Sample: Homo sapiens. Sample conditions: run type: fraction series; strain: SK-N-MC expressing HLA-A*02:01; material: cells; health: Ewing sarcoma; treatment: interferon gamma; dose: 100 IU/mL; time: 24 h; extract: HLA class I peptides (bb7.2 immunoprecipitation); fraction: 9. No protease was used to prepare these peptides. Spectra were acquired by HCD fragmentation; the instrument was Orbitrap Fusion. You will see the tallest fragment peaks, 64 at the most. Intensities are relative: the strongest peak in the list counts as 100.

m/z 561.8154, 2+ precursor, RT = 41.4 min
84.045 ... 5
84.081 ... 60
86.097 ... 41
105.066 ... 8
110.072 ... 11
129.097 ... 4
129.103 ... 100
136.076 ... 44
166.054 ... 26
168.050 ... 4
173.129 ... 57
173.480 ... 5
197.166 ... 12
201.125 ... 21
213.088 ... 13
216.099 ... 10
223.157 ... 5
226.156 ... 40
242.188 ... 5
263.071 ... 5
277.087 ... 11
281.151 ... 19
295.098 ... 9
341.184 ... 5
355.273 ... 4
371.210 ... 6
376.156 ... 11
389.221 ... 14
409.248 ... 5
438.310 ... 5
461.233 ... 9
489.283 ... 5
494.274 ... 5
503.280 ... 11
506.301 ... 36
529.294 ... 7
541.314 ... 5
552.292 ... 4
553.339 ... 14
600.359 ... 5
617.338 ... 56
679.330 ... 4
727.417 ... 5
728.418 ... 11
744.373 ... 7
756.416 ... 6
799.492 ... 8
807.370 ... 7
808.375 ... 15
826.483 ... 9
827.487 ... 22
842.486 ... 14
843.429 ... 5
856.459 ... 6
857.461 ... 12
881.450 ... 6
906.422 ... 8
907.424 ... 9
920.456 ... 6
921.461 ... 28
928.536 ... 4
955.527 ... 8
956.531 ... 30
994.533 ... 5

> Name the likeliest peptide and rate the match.
KILM[+15.9949]DPKYV (99%)

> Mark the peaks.
84.081 -> imm. K-NH3, 86.097 -> imm. L/I, 136.076 -> imm. Y, 242.188 -> b2, 281.151 -> y2, 341.184 -> int. DPK, 355.273 -> b3, 376.156 -> int. LM[+15.9949]D, 389.221 -> int. PKY, 409.248 -> y3, 438.310 -> b4-CH4SO, 494.274 -> b8-H2O++, 503.280 -> b8++, 506.301 -> y4, 553.339 -> b5-CH4SO, 617.338 -> b5, 842.486 -> b7, 881.450 -> y7, 994.533 -> y8
Probably mixed in: SLLERQVEM[+15.9949]/2 at m/z 560.79, with 166.054 -> y1, 201.125 -> b2, 295.098 -> y2, 727.417 -> b6, 807.370 -> y6, 826.483 -> b7, 920.456 -> y7, 955.527 -> b8